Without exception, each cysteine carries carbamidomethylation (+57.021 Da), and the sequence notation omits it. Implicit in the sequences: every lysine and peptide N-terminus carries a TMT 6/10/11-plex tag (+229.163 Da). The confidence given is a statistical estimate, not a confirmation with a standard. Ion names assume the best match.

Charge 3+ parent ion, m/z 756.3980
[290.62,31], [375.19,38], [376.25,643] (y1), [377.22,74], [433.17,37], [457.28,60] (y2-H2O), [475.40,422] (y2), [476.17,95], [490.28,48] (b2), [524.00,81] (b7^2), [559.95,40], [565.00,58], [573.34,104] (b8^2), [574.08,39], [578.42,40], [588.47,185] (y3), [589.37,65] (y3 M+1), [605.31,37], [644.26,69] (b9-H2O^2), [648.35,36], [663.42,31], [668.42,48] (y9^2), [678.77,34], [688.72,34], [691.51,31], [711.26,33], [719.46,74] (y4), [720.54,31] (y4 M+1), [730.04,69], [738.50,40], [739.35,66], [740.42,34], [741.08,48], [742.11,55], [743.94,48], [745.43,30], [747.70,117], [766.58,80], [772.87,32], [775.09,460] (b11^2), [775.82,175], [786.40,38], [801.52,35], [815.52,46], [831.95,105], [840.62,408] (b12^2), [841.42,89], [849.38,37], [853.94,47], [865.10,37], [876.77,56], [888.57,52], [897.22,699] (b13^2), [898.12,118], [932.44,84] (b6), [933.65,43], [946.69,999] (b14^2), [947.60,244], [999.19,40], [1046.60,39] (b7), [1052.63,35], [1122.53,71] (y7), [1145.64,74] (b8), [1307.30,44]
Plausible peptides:
1) FLSPEENVCNEMLVK, 99%
PTMs: only the fixed ones | Molecular formula: C94[13C]8H165N21[15N]2O30S2 | Calculated monoisotopic mass: 2266.1743 Da | Error: -0.9 ppm | Explained intensity: 65% | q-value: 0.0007 | Observed mass: 2266.172 Da | Residues whose order the peaks leave open: F1-L2, S3-E6, C9-E11

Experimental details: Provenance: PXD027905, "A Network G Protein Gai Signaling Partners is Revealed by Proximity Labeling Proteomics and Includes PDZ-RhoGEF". Derived from Homo sapiens. The protease here was trypsin. Measured on Orbitrap Fusion (CID). Low-resolution MS/MS; allow 0.5 m/z on fragment masses.